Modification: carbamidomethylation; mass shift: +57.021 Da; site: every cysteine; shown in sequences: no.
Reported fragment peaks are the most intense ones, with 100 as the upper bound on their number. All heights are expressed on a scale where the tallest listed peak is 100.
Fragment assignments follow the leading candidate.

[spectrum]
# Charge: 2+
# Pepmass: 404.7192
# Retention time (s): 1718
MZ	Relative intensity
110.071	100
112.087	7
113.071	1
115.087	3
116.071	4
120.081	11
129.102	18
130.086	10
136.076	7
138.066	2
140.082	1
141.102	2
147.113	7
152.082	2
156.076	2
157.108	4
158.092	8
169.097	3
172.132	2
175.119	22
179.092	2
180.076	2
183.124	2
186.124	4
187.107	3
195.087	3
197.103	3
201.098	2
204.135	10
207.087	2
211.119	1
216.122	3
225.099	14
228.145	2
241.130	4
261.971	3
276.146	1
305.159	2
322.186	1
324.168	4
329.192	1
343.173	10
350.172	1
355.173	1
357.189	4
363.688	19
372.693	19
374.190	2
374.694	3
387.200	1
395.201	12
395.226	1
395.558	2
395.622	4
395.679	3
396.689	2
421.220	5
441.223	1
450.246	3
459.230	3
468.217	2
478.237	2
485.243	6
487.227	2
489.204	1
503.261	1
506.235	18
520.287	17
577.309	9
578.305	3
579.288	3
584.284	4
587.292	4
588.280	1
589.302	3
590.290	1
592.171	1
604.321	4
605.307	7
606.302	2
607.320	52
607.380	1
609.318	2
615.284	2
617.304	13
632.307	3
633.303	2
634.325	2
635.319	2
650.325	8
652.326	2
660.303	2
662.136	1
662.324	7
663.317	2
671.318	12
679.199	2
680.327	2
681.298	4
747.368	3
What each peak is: 147.113 is y1 +K; 204.135 is y2 +G; 652.326 is y6; 228.145 is b2 +RA; 343.173 is b3 +D; 506.235 is b4 +Y; 605.307 is b5 +V; 662.324 is b6 +G; 129.102 is y1-H2O; 130.086 is y1-NH3; 186.124 is y2-H2O; 187.107 is y2-NH3; 634.325 is y6-H2O; 211.119 is b2-NH3; 489.204 is b4-NH3; 587.292 is b5-H2O; 588.280 is b5-NH3; 577.309 is a5; 112.087 is Imm-R-NH3; 136.076 is Imm-Y
Top candidate: RADYVGK (near certain)
Chemical formula: C35H57N11O11
Matched intensity: 22%
Cleavages seen: 6 of 6
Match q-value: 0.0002
Taxon: Dehalobacter restrictus
Measured neutral mass: 807.424 Da
Order not fixed by the main ion series: none

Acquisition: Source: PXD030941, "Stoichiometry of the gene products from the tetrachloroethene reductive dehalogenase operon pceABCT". organism=Dehalobacter restrictus. Proteins were subjected to digestion with trypsin. Setup: Orbitrap Exploris 480, HCD.